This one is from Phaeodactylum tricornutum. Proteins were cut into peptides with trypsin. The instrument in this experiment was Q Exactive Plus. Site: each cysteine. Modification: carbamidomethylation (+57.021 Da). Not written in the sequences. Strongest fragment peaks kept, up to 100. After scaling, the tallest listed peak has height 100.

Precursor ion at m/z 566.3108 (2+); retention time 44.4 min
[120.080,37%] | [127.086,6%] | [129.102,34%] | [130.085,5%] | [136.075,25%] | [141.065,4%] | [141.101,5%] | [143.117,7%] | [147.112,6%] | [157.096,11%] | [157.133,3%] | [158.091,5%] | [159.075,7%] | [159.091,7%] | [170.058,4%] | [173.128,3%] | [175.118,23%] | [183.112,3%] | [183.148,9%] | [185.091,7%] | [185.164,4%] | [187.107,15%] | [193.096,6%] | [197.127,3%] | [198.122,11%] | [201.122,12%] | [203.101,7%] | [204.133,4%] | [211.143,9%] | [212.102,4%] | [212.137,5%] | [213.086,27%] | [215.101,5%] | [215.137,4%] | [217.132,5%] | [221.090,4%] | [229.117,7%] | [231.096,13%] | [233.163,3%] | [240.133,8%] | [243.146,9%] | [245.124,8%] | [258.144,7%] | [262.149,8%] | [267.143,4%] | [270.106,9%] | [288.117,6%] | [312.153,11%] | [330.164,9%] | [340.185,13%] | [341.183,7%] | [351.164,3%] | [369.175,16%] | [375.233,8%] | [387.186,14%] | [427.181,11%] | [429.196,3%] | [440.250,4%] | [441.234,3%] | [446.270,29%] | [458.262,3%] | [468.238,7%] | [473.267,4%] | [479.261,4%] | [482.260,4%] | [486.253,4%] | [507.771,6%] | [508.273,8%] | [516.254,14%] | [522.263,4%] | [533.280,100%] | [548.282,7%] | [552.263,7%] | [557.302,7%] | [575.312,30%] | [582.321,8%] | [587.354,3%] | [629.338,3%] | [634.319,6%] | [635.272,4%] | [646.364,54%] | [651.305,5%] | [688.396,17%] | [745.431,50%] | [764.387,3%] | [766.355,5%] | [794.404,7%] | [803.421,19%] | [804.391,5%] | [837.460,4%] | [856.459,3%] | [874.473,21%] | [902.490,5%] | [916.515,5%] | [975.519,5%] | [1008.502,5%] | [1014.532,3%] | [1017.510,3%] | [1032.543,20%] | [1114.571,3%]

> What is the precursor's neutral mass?
1130.607 Da, obtained as 2 × (m/z − 1.00728).

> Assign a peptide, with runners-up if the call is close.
{"VGTEVIPNFR": "confident, 99%"}

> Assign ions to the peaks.
mz,ion
120.080,imm F
129.102,a2
141.065,internal-GT-H2O
157.096,b2
158.091,y1-NH3
159.075,internal-GT
175.118,y1
183.148,internal-IP-CO
201.122,internal-EV-CO
203.101,internal-TE-CO
211.143,internal-IP
212.102,internal-PN
213.086,internal-TE-H2O
229.117,internal-EV
231.096,internal-TE
240.133,b3-H2O
258.144,b3
270.106,internal-GTE-H2O
288.117,internal-GTE
312.153,internal-TEV-H2O
330.164,internal-TEV
369.175,b4-H2O
387.186,b4
458.262,a5
468.238,b5-H2O
479.261,y8-H2O++
486.253,b5
507.771,y9-H2O++
508.273,y9-H2O++ 13C
516.254,y4-NH3
533.280,y4
557.302,p-H2O++
629.338,y5-NH3
646.364,y5
745.431,y6
856.459,y7-H2O
874.473,y7
975.519,y8
1014.532,y9-H2O
1032.543,y9